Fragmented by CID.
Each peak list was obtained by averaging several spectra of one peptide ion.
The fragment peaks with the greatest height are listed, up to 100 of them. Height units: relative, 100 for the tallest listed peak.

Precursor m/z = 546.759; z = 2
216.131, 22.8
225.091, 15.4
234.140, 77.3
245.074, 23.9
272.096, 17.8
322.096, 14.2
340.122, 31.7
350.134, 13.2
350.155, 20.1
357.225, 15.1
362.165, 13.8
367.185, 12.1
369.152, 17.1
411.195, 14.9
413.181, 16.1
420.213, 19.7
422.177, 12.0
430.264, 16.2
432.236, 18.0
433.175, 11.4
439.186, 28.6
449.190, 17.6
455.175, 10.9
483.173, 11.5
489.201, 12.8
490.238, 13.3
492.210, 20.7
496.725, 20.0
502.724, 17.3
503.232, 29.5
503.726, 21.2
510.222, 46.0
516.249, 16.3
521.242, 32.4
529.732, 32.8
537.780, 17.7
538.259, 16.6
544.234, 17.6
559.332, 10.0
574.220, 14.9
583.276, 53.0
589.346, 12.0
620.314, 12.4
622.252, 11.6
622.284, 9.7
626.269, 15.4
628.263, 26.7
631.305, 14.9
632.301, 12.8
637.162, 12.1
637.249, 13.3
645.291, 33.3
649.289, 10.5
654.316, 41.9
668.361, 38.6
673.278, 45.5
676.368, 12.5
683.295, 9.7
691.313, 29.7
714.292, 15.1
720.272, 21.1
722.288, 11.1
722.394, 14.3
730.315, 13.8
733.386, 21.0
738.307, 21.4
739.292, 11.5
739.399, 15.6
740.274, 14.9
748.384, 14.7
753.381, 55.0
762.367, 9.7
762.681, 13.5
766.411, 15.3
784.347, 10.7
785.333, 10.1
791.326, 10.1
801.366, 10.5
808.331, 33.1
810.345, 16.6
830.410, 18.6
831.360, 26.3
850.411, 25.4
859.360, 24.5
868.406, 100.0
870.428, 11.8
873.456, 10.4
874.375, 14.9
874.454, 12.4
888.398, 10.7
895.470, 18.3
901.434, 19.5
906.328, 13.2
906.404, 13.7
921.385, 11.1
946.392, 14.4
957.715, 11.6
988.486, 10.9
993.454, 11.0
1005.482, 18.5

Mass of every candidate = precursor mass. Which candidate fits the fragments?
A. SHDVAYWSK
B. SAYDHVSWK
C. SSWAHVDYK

Candidate A.

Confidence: 0.99
Marked peaks:
868.406 → y7
234.140 → y2
753.381 → y6
583.276 → y4
510.222 → b5
673.278 → b6
654.316 → y5
645.291 → a6
340.122 → b3
503.232 → y8++
439.186 → b4
831.360 → a7
850.411 → y7-H2O
859.360 → b7
216.131 → y2-H2O
503.726 → y8++ isotope
492.210 → b5-H2O
420.213 → y3
1005.482 → y8
449.190 → int DVAY
225.091 → b2
411.195 → a4
946.392 → b8